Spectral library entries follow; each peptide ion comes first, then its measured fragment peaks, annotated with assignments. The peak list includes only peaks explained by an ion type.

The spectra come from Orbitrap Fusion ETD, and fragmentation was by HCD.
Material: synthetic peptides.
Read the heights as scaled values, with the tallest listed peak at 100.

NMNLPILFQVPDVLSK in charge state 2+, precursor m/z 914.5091
BEGIN PEAKS
> 120.081 22 "immonium F"
> 129.102 21 "y_1-H2O"
> 147.113 13 "y_1"
> 173.128 15 "LS-CO internal"
> 183.149 20 "LP-CO internal"
> 200.138 12 "NL-CO internal"
> 201.123 17 "LS internal"
> 211.143 26 "LP internal"
> 218.095 16 "a_2"
> 228.136 10 "NL internal"
> 229.063 11 "b_2-NH3"
> 234.145 12 "y_2"
> 246.090 100 "b_2"
> 312.155 16 "VPD internal"
> 324.227 15 "LPI internal"
> 347.229 12 "y_3"
> 360.132 77 "b_3"
> 446.298 7 "y_4"
> 473.216 27 "b_4"
> 599.355 15 "PILFQ internal"
> 658.378 97 "y_6"
> 698.427 24 "PILFQV internal"
> 757.444 22 "y_7"
> 885.506 12 "y_8"
> 1145.654 16 "y_10"
> 1355.793 52 "y_12"
END PEAKS
Est. probability: 0.99

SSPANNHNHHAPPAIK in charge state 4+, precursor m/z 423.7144
BEGIN PEAKS
> 110.071 52 "immonium H"
> 129.102 34 "y_1-H2O"
> 130.086 36 "y_1-NH3"
> 141.102 21 "PA-CO internal"
> 147.076 100 "a_2"
> 147.113 47 "y_1"
> 169.097 22 "PA internal"
> 175.071 56 "b_2"
> 260.197 12 "y_2"
> 263.173 27 "y_5++"
> 266.150 36 "APP internal"
> 367.221 23 "y_7++"
> 379.233 22 "PPAI internal"
> 380.195 14 "y_14++++"
> 380.448 15 "y_14++++ isotope"
> 428.286 26 "y_4"
> 474.244 21 "y_13+++"
> 506.595 66 "y_14+++"
> 506.929 70 "y_14+++ isotope"
> 525.339 92 "y_5"
> 596.376 26 "y_6"
> 675.345 19 "y_12++"
> 710.864 26 "y_13++"
END PEAKS
Est. probability: 0.99

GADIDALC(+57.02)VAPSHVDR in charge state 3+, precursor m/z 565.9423
BEGIN PEAKS
> 101.071 20 "a_2"
> 129.066 22 "b_2"
> 133.043 6 "immonium C(cam)"
> 175.118 9 "y_1"
> 187.071 9 "AD internal"
> 201.123 34 "DI-CO internal"
> 229.118 8 "DI internal"
> 232.111 9 "C(+57.02)V-CO internal"
> 244.092 51 "b_3"
> 260.106 7 "C(+57.02)V internal"
> 274.120 10 "LC(+57.02) internal"
> 300.155 16 "ADI internal"
> 329.181 17 "a_4"
> 331.142 8 "C(+57.02)VA internal"
> 344.144 10 "DID internal"
> 345.158 8 "ALC(+57.02) internal"
> 355.683 16 "y_6++"
> 357.177 3 "b_4"
> 391.200 13 "y_7++"
> 415.179 11 "ADID internal"
> 444.230 3 "ALC(+57.02)V internal"
> 460.188 10 "DALC(+57.02) internal"
> 520.751 30 "y_9++"
> 577.291 16 "y_10++"
> 612.811 12 "y_11++"
> 670.322 33 "y_12++"
> 710.355 100 "y_6"
> 726.866 12 "y_13++"
> 781.394 83 "y_7"
> 784.380 3 "y_14++"
> 880.463 46 "y_8"
> 1040.494 36 "y_9"
> 1153.582 3 "y_10"
END PEAKS
Est. probability: 0.99